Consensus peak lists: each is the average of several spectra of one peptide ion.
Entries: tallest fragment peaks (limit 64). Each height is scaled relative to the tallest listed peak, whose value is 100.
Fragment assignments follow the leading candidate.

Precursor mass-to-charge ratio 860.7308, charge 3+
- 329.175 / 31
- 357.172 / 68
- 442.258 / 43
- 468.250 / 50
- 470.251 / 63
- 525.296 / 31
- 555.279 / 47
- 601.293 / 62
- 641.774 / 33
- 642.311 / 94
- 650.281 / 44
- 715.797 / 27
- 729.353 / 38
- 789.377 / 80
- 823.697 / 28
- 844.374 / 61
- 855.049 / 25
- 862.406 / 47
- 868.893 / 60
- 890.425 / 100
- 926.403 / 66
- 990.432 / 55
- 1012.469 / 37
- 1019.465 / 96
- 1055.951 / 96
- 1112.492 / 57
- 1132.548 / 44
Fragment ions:
* 329.18 = a4
* 357.17 = b4
* 442.26 = a5
* 468.25 = y4
* 470.25 = b5
* 555.28 = y5
* 601.29 = b6
* 642.31 = y6
* 729.35 = b7
* 789.38 = y7
* 844.37 = b8
* 855.05 = precursor-NH3 3+
* 868.89 = y16 2+
* 890.43 = y8
* 926.40 = y17 2+
* 990.43 = y18 2+
* 1012.47 = b10
* 1019.47 = y9
* 1055.95 = y19 2+
* 1112.49 = y20 2+
* 1132.55 = y10
Sequences that fit:
  LGN[Deamidated]ALMQDPAMSSMLETFSSPSHK (very high)
Formula: C109H174N28O38S3
Calculated mass: 2579.1706 Da
Explained intensity: 86%

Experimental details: The biological source of the sample is Zea mays. Fragmentation technique: CID.